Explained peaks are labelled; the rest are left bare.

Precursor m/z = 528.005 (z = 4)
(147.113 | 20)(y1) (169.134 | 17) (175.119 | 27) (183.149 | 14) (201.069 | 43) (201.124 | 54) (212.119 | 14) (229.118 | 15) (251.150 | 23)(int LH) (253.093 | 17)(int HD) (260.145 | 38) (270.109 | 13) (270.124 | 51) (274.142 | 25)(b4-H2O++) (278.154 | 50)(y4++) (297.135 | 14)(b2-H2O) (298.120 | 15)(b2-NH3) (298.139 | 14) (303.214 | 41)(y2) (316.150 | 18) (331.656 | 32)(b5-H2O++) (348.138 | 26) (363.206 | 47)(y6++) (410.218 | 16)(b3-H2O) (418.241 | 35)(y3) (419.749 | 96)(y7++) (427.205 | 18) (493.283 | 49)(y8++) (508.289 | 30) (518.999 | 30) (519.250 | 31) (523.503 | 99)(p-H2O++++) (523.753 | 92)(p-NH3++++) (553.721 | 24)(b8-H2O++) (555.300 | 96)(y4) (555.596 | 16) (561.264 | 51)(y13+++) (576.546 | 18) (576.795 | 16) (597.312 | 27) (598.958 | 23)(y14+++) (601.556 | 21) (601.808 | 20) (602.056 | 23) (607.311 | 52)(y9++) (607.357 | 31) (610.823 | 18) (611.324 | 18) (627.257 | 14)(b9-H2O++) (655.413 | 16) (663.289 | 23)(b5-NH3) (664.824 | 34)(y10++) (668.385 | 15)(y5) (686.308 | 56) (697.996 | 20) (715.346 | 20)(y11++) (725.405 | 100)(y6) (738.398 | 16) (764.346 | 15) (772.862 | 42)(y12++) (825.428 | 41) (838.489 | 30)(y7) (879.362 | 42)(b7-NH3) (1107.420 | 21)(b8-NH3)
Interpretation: QWLHDTDC[Nethylmaleimide]FLGIHDRK (almost certain)
Modifications: N-ethylmaleimide on C8
Matched intensity: 60%
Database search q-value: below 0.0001
Source protein: GH01576p (msk, Q86NK4)
Organism: Drosophila melanogaster
Order not shown by the fragments: Q1-W2

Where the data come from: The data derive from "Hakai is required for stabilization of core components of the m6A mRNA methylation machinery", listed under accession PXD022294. Biological source: Drosophila melanogaster. The protease used was trypsin. Acquired on Q Exactive Plus with HCD.